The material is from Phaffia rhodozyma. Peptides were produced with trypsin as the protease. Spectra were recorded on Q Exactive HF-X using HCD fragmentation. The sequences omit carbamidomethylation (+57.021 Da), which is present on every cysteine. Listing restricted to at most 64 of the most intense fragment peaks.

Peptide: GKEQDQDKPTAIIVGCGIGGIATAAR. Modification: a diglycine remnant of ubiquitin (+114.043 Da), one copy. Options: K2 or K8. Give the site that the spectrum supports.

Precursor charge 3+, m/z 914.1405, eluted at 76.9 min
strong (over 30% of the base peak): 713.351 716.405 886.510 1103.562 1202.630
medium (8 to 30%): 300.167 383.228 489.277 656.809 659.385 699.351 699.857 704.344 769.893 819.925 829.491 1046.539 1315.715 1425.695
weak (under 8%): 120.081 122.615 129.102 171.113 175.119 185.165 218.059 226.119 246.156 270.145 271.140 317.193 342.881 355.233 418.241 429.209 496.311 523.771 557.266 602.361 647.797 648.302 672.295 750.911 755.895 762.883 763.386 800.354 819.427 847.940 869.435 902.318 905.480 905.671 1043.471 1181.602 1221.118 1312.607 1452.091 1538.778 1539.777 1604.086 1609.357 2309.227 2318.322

Supporting ion data: b3 at 429.209, b4 at 557.266 and y24++ at 1221.118. Fit: K2, not K8. K2 bears the modification, and the peptide is GK[GG]EQDQDKPTAIIVGCGIGGIATAAR.

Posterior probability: 0.99
Assignments: int. GI 171.113, y1 175.119, int. GC 218.059, y2 246.156, int. PTA 270.145, b2 300.167, y3 317.193, int. PTAI 383.228, y4 418.241, b3 429.209, y5 489.277, int. PTAII 496.311, y11++ 523.771, b4 557.266, y6 602.361, b11-H2O++ 647.797, b11-NH3++ 648.302, b11++ 656.809, y7 659.385, b5 672.295, b12-H2O++ 704.344, b12++ 713.351, y8 716.405, b13++ 769.893, b6 800.354, b14++ 819.427, b14++ iso1 819.925, y9 829.491, b15++ 847.940, y10 886.510, b8 1043.471, y11 1046.539, y12 1103.562, y13 1202.630, y24++ 1221.118, b11 1312.607, y14 1315.715, b12 1425.695, b13 1538.778, b13 iso1 1539.777